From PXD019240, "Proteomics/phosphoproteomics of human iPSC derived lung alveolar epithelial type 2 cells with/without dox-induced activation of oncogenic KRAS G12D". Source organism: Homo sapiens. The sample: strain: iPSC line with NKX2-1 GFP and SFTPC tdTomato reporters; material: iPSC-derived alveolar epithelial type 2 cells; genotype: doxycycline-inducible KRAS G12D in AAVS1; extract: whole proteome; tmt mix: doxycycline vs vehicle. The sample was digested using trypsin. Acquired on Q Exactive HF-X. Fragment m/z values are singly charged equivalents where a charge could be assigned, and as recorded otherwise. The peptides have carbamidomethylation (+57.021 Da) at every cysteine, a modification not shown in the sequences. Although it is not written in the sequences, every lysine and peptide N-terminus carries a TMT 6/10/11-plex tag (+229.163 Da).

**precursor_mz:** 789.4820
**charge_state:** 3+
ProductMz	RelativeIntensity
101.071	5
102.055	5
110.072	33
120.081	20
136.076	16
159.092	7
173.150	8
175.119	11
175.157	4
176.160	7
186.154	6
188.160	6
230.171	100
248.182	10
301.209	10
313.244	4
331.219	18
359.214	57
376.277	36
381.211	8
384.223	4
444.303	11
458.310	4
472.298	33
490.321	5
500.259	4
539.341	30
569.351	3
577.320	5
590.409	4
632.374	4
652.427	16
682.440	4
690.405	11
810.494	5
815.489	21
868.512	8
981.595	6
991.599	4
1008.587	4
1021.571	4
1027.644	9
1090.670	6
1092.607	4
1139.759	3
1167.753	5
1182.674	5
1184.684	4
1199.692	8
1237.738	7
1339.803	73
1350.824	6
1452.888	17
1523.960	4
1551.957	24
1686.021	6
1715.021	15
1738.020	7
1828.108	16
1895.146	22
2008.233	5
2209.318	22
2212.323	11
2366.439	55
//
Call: ELPLQKGDIVYIYK
Posterior probability: 0.99
Modified residues: only the fixed ones
Molecular formula: C104[13C]12H187N20[15N]3O28
Precursor error: +0.5 ppm
From protein: Sorbin and SH3 domain-containing protein 1 (SORBS1, Q9BX66)
Taxon: Homo sapiens
Precursor neutral mass: 2365.424 Da
Matched peaks:
230.171 whole tag
1339.803 b8
359.214 b1
2366.439 precursor
376.277 y1
472.298 b2
539.341 y2
1551.957 b10
1895.146 y12
815.489 y4
331.219 a1
1452.888 b9
652.427 y3
136.076 Imm-Y
1828.108 b12
1715.021 b11
444.303 a2
1027.644 y6
868.512 internal PLQKGD
1199.692 y8
1167.753 b6
102.055 Imm-E
1182.674 y8-NH3
101.071 Imm-Q
810.494 b5
2008.233 y13
682.440 b4
1523.960 a10
569.351 b3
1139.759 a6